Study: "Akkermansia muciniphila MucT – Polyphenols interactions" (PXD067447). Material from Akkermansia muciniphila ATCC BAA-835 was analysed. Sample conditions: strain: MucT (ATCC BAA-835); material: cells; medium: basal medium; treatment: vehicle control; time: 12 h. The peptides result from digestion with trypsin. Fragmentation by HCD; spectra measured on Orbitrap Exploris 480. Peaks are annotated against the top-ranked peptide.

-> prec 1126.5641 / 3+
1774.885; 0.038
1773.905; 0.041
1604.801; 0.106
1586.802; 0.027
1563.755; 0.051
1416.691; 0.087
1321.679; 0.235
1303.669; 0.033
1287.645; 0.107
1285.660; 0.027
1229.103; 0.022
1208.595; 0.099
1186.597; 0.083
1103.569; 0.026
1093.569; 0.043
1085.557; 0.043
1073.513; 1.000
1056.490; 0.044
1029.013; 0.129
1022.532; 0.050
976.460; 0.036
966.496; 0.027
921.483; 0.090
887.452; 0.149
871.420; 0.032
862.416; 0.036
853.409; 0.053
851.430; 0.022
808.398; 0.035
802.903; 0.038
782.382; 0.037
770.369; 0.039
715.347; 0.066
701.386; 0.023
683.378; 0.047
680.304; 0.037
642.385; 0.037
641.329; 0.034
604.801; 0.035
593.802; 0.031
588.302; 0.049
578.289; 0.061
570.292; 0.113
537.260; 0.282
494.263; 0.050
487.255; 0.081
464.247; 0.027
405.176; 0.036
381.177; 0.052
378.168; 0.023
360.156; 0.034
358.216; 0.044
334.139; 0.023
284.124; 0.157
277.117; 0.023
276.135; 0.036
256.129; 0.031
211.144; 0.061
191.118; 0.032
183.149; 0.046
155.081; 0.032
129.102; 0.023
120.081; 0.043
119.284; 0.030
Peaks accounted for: y4 at 464.247, y5 at 578.289, y6 at 715.347, y7 at 862.416, y8 at 976.460, y9 at 1073.513, y9^2+ at 537.260, y10 at 1186.597, y10^2+ at 593.802, y11 at 1287.645, y12 at 1416.691, y13 at 1563.755, y13^2+ at 782.382, y15 at 1773.905, y15^2+ at 887.452, y18^2+ at 1029.013, y19^2+ at 1085.557, y22^2+ at 1229.103, y23^2+ at 1285.660, b3 at 276.135, b4 at 405.176, b6 at 680.304, b7 at 808.398, b8 at 921.483, b9 at 1022.532, b10 at 1093.569, b11 at 1208.595, b11^2+ at 604.801, b12 at 1321.679, b15 at 1604.801, b15^2+ at 802.903, b16^2+ at 851.430, y9-NH3 at 1056.490, b12-H2O at 1303.669, a2 at 191.118, internal PG at 155.081, internal LP-CO at 183.149, internal LP at 211.144, internal EF at 277.117, internal PGE at 284.124, internal FGE at 334.139, internal PLF at 358.216, internal FET-H2O at 360.156, internal FET at 378.168, internal PGEP at 381.177, internal EPLF at 487.255, internal PGEPL at 494.263, internal PLFET at 588.302, internal PGEPLF at 641.329, internal PLFETI at 701.386, imm F at 120.081
Interpretation: AFGEFQKLTADLPGEPLFETIPNFHNTTSR - very strong
Modifications: none
Explained intensity: 89%
Bond coverage: 21 of 29
Species: Akkermansia muciniphila
Order not shown by the fragments: A1-G3, F5-Q6, P13-E15, T27-R30